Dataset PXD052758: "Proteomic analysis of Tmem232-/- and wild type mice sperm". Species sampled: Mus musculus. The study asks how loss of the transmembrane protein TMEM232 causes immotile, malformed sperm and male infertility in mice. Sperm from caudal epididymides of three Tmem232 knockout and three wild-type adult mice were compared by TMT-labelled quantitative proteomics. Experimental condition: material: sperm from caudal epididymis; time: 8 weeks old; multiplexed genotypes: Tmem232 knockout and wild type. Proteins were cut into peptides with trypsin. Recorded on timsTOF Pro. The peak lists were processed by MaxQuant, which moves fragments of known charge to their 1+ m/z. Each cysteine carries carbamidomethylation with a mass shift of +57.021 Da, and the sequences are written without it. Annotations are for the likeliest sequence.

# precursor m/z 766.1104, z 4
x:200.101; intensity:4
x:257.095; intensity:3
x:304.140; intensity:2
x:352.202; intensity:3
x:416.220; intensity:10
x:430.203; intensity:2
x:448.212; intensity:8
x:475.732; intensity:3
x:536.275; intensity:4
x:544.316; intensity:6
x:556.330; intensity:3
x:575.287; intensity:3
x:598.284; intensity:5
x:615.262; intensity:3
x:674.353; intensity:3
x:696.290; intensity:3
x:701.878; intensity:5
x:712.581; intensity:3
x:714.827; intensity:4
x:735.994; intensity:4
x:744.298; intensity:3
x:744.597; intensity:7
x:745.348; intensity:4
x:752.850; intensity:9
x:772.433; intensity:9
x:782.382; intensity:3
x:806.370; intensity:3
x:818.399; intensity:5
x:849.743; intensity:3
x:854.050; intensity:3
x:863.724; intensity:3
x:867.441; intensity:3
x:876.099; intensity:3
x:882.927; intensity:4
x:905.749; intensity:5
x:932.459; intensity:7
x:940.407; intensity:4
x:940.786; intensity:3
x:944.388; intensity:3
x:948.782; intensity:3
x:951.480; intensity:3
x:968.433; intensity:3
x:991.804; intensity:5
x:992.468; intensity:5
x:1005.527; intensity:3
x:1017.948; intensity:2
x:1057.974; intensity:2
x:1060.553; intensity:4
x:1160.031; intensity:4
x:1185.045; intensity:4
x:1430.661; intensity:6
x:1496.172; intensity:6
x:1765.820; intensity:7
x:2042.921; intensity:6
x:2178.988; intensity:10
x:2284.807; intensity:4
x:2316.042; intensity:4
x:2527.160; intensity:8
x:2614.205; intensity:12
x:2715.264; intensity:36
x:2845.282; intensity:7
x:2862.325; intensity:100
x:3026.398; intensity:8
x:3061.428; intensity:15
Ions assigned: 416.220: y4; 544.316: y5 +K; 772.433: y7 +VE; 932.459: y8 +C; 1060.553: y9 +K; 2178.988: y17; 2316.042: y18 +H; 2614.205: y21 +AQV; 2715.264: y22 +T; 905.749: y22+++; 2862.325: y23 +F; 200.101: b2 +AQ; 448.212: b4 +FT; 752.850: y12-NH3++; 2845.282: y23-NH3; 430.203: b4-H2O; 575.287: b10-H2O++; 3061.428: precursor
Putative IDs:
- AQFTAQVHHFMELCWDKCVEKPGSR (confidence 90%)
PTMs: only the fixed ones; Share of listed intensity explained: 58%; Source protein: Mitochondrial import inner membrane translocase subunit Tim8 B (Timm8b, P62077); Residues: 23-47; Taxon: Mus musculus